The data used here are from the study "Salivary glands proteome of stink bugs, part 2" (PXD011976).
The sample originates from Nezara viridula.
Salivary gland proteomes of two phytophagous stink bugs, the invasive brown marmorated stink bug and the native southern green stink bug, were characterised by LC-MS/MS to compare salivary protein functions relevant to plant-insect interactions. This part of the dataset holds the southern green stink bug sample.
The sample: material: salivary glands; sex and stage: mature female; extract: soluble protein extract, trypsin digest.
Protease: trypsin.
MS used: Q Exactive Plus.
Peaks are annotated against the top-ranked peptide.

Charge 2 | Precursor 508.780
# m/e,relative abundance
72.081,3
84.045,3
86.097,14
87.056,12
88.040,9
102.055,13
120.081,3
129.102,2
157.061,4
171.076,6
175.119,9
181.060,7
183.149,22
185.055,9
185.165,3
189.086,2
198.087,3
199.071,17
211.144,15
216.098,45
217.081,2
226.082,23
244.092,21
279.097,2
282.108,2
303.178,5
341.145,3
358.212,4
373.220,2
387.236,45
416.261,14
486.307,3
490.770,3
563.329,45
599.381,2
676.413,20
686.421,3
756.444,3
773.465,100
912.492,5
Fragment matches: y1 (175.119), y2 (303.178), y3 (416.261), y4 (563.329), y5 (676.413), y6 (773.465), y6²⁺ (387.236), b2 (244.092), b3 (341.145), y6-NH3 (756.444), b2-H2O (226.082), a1 (87.056), a2 (216.098), PL-CO internal (183.149), PL internal (211.144), PLF internal (358.212), Imm-E-H2O (84.045), Imm-L/I (86.097), Imm-E (102.055), Imm-F (120.081)
Top candidate: NEPLFLQR
Reliability: secure
PTMs: none
Chemical formula: C46H73N13O13
Theoretical neutral mass: 1015.5451 Da
Intensity explained: 82%
Bonds covered: 6 of 7
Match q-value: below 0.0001
Protein: Uncharacterized protein (NEZAVI_LOCUS12840, A0A9P0HLX6)
Position in protein: 69-76
Species: Nezara viridula
Observed mass: 1015.545 Da